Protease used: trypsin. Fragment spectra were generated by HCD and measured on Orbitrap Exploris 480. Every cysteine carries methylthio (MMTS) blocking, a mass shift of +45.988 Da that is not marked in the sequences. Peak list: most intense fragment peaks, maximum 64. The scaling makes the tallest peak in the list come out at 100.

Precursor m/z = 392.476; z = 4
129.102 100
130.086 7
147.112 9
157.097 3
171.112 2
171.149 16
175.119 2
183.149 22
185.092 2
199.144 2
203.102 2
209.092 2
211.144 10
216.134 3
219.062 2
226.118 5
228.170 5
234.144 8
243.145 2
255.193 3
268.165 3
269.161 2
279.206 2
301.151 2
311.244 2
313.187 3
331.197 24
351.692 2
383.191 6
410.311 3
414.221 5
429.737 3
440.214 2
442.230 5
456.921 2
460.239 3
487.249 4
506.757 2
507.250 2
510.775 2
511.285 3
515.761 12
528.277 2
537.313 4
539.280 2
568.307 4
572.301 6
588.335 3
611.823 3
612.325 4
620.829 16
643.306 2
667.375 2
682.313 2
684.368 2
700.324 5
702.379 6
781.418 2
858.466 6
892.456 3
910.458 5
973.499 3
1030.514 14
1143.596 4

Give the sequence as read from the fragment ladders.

The precursor sits at m/z 392.476 with charge 4+, so the neutral mass is 1565.875 Da.

Beginning at water plus a proton (19.018), read the y ions from the C-terminus:
y1 147.112: +128.094 = K
y2 234.144: +87.032 = S
y3 331.197: +97.053 = P
y4 460.239: +129.042 = E
y5 588.335: +128.096 = K
y6 702.379: +114.044 = N
y 858.466: +156.087 = a gap consistent with R, or G + V
y 973.499: +115.033 = possibly D
y 1030.514: +57.015 = G
y 1143.596: +113.082 = L/I
Taking the last y ion from MH+ leaves 423.29 = a stretch of undetermined residues

Together the steps give [423.29 Da]LG[115.033 Da][156.087 Da]NKEPSK, with each open stretch written as its mass. Each L may be isoleucine.

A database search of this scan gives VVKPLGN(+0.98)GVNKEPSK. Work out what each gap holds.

423.29 Da is VVKP, whose residues add up to 423.285.
115.033 Da is N(+0.98), whose residues add up to 115.027.
156.087 Da is GV, whose residues add up to 156.090.
The peptide's calculated mass is 1565.878 Da.

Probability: 99%
Fragment annotation:
  147.112 y(1)+
  234.144 y(2)+
  331.197 y(3)+
  460.239 y(4)+
  588.335 y(5)+
  702.379 y(6)+
  351.692 y(6)++
  858.466 y(8)+
  429.737 y(8)++
  973.499 y(9)+
  487.249 y(9)++
  1030.514 y(10)+
  515.761 y(10)++
  1143.596 y(11)+
  572.301 y(11)++
  620.829 y(12)++
  414.221 y(12)+++
  456.921 y(13)+++
  199.144 b(2)+
  667.375 b(13)++
  129.102 y(1)-H2O+
  130.086 y(1)-NH3+
  216.134 y(2)-H2O+
  313.187 y(3)-H2O+
  157.097 y(3)-H2O++
  442.230 y(4)-H2O+
  684.368 y(6)-H2O+
  506.757 y(10)-H2O++
  507.250 y(10)-NH3++
  611.823 y(12)-H2O++
  171.149 a(2)+
  171.112 int LG
  183.149 int PL-CO
  185.092 int PS
  211.144 int PL
  228.170 int VK
  243.145 int NK
  268.165 int PLG
  383.191 int PLGN(+0.98)
  440.214 int PLGN(+0.98)G
  539.280 int PLGN(+0.98)GV
  612.325 y(12)-H2O++ iso1